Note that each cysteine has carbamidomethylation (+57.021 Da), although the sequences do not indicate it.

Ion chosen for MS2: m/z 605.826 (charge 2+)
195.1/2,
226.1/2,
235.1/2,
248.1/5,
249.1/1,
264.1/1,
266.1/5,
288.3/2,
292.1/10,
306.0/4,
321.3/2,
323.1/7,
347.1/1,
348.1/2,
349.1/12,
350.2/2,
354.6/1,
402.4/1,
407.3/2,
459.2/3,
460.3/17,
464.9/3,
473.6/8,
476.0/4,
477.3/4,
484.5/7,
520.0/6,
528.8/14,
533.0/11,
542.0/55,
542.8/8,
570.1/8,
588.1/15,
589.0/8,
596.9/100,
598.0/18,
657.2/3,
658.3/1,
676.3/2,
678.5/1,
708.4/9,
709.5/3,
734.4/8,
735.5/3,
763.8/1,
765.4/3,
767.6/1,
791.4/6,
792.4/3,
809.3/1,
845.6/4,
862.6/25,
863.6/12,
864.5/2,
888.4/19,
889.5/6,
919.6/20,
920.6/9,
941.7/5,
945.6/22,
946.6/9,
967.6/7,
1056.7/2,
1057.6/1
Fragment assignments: nothing assigned
Proposed peptides: not identified
Measured neutral mass: 1209.637 Da

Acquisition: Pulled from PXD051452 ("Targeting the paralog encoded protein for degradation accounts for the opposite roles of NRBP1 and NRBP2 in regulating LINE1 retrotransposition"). Organism(s): Homo sapiens. The sample: strain: MCF-7; material: cells; extract: immunoprecipitate, in-gel trypsin digest. The sample was digested using trypsin. Expect fragment mass errors of up to 0.5 m/z.